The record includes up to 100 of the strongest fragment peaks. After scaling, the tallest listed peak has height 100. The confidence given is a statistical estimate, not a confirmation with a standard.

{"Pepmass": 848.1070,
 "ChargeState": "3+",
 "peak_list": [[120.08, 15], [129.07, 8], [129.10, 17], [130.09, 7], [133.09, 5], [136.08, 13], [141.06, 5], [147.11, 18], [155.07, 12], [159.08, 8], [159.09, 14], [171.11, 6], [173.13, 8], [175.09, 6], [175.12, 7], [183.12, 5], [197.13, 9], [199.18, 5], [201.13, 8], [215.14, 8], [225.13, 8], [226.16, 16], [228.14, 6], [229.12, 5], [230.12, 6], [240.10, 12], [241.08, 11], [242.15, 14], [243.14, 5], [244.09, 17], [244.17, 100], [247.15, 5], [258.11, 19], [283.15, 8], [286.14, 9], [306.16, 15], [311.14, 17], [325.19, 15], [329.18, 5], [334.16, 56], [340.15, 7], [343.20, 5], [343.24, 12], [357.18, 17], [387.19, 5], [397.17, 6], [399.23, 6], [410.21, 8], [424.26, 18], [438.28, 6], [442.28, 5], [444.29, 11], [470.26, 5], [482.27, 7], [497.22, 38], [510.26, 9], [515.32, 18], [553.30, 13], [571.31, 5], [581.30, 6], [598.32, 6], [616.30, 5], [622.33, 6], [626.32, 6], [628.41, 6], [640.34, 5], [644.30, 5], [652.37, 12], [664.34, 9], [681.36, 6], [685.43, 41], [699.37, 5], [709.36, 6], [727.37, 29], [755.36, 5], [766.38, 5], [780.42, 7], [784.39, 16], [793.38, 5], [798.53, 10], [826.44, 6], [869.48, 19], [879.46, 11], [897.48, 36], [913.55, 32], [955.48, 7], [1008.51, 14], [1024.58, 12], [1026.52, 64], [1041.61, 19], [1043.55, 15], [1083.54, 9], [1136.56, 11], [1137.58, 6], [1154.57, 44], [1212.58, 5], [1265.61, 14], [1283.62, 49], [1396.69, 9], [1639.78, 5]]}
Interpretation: ASLDSM[+57.0215]LGGLEQELQDLGIATVPK
Certainty: very low
Lower-ranked matches: [+57.0215]-ASLDSMLGGLEQELQDLGIATVPK (very low)
Too few site-determining ions to place the modification firmly.
Marked peaks (top candidate):
m/z 147.11: y1+
m/z 244.17: y2+
m/z 343.24: y3+
m/z 444.29: y4+
m/z 515.32: y5+
m/z 628.41: y6+
m/z 685.43: y7+
m/z 913.55: y9+
m/z 1041.61: y10+
m/z 159.08: b2+
m/z 387.19: b4+
m/z 129.10: y1-H2O+
m/z 130.09: y1-NH3+
m/z 226.16: y2-H2O+
m/z 1024.58: y10-NH3+
m/z 228.14: internal LGG
m/z 242.15: internal GIA
m/z 286.14: internal DLG
m/z 343.20: internal GIAT
m/z 357.18: internal LQD
m/z 399.23: internal DLGI
m/z 470.26: internal LQDL

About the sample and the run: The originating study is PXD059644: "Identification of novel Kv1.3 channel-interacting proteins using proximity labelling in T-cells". Sample origin: Homo sapiens. Conditions of this sample: strain: Jurkat clone E6-1; material: cells; medium: RPMI-1640 with 10% FBS. Proteins were cut into peptides with trypsin. The spectra were recorded on Q Exactive. Fragment m/z values are singly charged equivalents where a charge could be assigned, and as recorded otherwise.